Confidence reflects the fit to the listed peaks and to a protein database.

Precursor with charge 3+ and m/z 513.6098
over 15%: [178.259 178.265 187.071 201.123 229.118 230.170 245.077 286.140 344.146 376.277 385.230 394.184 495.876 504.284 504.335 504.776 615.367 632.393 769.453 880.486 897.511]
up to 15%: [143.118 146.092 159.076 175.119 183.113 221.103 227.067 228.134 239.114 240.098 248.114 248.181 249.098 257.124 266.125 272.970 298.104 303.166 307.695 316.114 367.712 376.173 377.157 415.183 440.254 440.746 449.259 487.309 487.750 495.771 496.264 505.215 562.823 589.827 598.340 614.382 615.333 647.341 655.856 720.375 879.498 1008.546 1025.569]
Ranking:
* VEDAVQQHQQK(+229.16) (99%)
Elemental formula: C62[13C]4H108N19[15N]O22 | Error: +1.6 ppm | Explained intensity: 69% | Bond coverage: 10 of 10 | Stretches of unproven order: none
Labelled peaks: {"159.08": "internal DA-CO", "187.07": "internal DA", "201.12": "a2", "227.07": "internal ED-H2O", "228.13": "internal VQ", "229.12": "b2", "230.17": "cleaved tag", "245.08": "internal ED", "257.12": "internal QQ", "266.13": "internal QH", "286.14": "internal DAV", "298.10": "internal EDA-H2O", "316.11": "internal EDA", "344.15": "b3", "376.28": "y1", "385.23": "y4 2+", "394.18": "internal QQH", "415.18": "b4", "440.75": "y5-NH3 2+", "449.26": "y5 2+", "487.31": "y2-NH3", "504.34": "y2", "504.78": "y6-NH3 2+", "562.82": "y7 2+", "589.83": "y8-NH3 2+", "598.34": "y8 2+", "614.38": "y3-H2O", "615.37": "y3-NH3", "632.39": "y3", "647.34": "y9-NH3 2+", "655.86": "y9 2+", "720.38": "y10 2+", "769.45": "y4", "880.49": "y5-NH3", "897.51": "y5", "1008.55": "y6-NH3", "1025.57": "y6"}

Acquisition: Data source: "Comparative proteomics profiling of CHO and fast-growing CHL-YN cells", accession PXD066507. Origin (species): Cricetulus griseus. Experimental condition: tmt channels: CHO-K1-IgG cells, CHL-YN-IgG cells, lung tissue (triplicates); fraction: 23. The digest was prepared with trypsin. Instrument: Orbitrap Fusion Lumos; fragmentation: HCD.